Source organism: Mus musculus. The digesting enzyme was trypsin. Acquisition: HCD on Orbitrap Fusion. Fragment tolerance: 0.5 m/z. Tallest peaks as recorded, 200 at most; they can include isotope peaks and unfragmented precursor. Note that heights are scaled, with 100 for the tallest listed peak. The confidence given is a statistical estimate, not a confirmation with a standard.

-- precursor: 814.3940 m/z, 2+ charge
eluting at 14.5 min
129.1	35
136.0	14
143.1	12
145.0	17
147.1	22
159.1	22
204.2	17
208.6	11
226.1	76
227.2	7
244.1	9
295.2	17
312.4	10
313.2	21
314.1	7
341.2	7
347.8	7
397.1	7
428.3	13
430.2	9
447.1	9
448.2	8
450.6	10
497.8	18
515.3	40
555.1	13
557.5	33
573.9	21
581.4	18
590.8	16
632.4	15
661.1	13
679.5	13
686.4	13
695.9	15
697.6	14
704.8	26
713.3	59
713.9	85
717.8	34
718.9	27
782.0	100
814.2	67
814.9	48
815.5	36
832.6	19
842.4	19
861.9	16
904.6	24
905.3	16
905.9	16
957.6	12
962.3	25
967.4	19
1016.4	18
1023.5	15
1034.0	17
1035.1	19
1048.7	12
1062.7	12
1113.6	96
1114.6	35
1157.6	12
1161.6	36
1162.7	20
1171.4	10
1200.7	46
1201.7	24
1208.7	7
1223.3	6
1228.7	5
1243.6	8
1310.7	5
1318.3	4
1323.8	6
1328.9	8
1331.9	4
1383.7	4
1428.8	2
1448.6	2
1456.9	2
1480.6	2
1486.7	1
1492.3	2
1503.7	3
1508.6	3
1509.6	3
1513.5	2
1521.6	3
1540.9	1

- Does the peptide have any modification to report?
  No, nothing to report.

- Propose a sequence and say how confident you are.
  SDPKSPPEEQEVSAK (0.99)

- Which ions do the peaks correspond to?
  1113.6 (y10) | 713.3 (y13(2+)) | 1200.7 (y11) | 515.3 (b5) | 129.1 (y1-18) | 1114.6 (y10+i) | 557.5 (y10(2+)) | 1201.7 (y11+i) | 147.1 (y1) | 967.4 (b9) | 1016.4 (y9) | 428.3 (b4) | 1328.9 (y12) | 1323.8 (b12) | 1310.7 (y12-18) | 1540.9 (y14)

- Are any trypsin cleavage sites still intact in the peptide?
  After K4; 1 in total.